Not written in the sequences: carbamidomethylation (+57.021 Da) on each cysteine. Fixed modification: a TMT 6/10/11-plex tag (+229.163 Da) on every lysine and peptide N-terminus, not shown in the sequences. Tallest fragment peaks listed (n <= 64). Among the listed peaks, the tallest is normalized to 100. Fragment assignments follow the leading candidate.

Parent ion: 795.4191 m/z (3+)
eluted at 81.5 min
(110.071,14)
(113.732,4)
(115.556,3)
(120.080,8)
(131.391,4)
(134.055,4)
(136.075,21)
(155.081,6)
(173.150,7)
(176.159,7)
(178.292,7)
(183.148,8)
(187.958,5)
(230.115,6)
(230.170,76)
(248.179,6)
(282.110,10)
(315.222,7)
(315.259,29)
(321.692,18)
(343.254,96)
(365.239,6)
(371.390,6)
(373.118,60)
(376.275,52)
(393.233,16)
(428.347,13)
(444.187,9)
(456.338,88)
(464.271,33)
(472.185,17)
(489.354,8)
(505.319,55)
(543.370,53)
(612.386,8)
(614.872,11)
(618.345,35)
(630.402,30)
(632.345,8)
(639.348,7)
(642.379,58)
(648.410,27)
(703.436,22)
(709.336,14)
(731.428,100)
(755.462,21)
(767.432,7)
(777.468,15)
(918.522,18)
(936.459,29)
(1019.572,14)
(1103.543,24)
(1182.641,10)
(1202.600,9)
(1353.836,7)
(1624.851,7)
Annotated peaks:
immonium H	110.071
immonium Y	136.075
int. PG	155.081
intact tag	230.170
y3 2+	321.692
a1	365.239
int. PCD	373.118
y1	376.275
b1	393.233
b2	464.271
int. PCDV	472.185
y2	505.319
b4	618.345
y8-H2O 2+	632.345
y3	642.379
a5	703.436
b5	731.428
y4	755.462
y5	918.522
y6	1019.572
b8	1103.543
y7	1182.641
b9	1202.600
Sequence: YAPGLPCDVYTYLHEK, confident, 99%
Modified residues: only the fixed ones; Calculated monoisotopic mass: 2383.2288 Da; Intensity explained: 56%; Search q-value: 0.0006; Measured neutral mass: 2383.235 Da

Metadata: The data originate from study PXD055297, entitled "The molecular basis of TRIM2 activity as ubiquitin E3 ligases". Species in the dataset: Homo sapiens and Mus musculus. Conditions of this sample: method: TMT isobaric labelling, high pH reversed-phase fractionation, nanoLC-MS/MS DDA; fraction: fraction 3. Proteins were digested with trypsin. For these spectra the fragmentation method was HCD.